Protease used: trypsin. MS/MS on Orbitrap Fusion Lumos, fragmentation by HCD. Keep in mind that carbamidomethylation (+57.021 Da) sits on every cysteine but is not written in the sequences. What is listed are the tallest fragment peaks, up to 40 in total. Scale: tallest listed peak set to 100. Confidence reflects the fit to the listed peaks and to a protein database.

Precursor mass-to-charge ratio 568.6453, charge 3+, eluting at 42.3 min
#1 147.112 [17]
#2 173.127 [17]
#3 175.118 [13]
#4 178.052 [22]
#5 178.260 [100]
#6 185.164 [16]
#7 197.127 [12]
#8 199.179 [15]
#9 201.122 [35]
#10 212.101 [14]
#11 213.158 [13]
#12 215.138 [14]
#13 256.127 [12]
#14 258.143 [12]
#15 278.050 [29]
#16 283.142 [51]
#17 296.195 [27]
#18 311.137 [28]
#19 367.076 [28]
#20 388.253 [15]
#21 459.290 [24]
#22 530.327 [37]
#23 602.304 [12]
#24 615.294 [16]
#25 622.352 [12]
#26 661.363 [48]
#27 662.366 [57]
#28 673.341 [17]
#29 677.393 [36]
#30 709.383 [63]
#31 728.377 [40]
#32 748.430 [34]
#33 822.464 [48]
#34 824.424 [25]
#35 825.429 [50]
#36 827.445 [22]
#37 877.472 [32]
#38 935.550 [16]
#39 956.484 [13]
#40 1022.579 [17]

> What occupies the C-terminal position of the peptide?
K = lysine.

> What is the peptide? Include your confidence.
LKDEELVEAFAALQK
Est. probability: 99%

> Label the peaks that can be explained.
147.11 → y1
258.14 → y2-NH3
388.25 → y3
459.29 → y4
530.33 → y5
615.29 → b5
677.39 → y6
728.38 → b6
748.43 → y7
827.45 → b7
877.47 → y8
956.48 → b8

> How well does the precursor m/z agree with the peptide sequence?
We calculate m/z 568.6453, so the error is 0.0 ppm.